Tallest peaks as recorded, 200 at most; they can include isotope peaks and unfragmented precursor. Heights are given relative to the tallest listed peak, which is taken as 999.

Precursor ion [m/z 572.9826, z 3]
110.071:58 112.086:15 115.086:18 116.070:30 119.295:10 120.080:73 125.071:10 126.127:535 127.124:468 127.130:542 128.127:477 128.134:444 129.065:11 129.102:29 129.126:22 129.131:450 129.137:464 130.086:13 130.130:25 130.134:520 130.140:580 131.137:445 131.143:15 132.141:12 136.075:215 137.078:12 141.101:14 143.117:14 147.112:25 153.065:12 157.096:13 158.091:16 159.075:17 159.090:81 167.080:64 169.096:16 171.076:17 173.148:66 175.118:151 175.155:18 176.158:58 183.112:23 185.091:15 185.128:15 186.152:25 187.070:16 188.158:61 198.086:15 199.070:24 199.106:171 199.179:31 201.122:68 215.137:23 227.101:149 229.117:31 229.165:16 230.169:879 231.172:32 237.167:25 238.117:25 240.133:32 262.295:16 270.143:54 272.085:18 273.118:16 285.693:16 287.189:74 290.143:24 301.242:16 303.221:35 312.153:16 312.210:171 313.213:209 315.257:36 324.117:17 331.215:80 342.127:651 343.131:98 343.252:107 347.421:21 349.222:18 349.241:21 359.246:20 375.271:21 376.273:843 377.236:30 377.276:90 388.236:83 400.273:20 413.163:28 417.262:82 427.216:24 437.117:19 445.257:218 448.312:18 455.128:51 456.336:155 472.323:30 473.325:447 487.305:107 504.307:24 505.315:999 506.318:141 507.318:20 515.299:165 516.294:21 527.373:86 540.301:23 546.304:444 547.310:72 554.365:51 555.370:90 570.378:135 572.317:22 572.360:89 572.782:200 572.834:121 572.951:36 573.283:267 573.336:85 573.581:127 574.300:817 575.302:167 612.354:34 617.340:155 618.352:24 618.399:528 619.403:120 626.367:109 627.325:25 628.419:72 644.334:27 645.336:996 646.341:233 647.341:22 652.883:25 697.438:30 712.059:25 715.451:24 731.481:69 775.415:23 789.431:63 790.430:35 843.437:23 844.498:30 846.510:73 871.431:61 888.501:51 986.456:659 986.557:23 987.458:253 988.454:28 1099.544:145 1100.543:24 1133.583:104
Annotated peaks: y2 505.315, b5 645.336, tag ion 230.169, y1 376.273, b8 986.456, internal PED 342.127, tag reporter 130.140, tag reporter 127.130, tag reporter 126.127, y3 618.399, tag reporter 130.134, tag reporter 128.127, tag reporter 127.124, tag reporter 129.137, tag reporter 129.131, tag reporter 131.137, tag reporter 128.134, b8 13C 987.458, b5 13C 646.341, b3 445.257, internal PE-28 199.106, a5 617.340, internal PE 227.101, b9 1099.544, y2 13C 506.318, y3 13C 619.403, y2-18 487.305, internal PED 13C 343.131, y1 13C 377.276, b2 388.236, a3 417.262, b1 331.215, y5 846.510, y4 731.481, internal DL-28 201.122, b7 871.431, a1 303.221, tag ion 13C 231.172, internal DL 229.117, internal APED 413.163, b8 13C2 988.454, tag reporter 130.130, b5-18 627.325, b9 13C 1100.543, a7 843.437, b5 13C2 647.341, tag reporter 129.126, y1-17 359.246, y2 13C2 507.318, internal PED-18 324.117, internal GE-28 159.075, internal AP 169.096, internal GE 187.070, tag reporter 131.143, internal AP-28 141.101, tag reporter 13C 132.141
Possible identities:
1) (tmt)-TGGEAPEDLLEK(tmt) (prob. 99%)
PTMs: a TMT 6/10/11-plex tag on the N-terminus and a TMT 6/10/11-plex tag on K12 | Chemical formula: C69[13C]8H127N15[15N]2O26 | Matched intensity: 66% | Cleavages seen: 9 of 11 | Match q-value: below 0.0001 | Protein: Thimet oligopeptidase (Thop1, P24155) | Species: Rattus norvegicus | Order taken from the database: E4-A5, P6-E7
Apparently also in the isolation window: (tmt)-GLDPYNM(ox)LPPK(tmt)/3 at m/z 573.65, with b2 400.273, y2 473.325, b3 515.299, y3 570.378, b4 612.354, b5 775.415

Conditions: The study's record names Mus musculus and Rattus norvegicus. The digest was prepared with trypsin. Spectrometer: Q Exactive HF.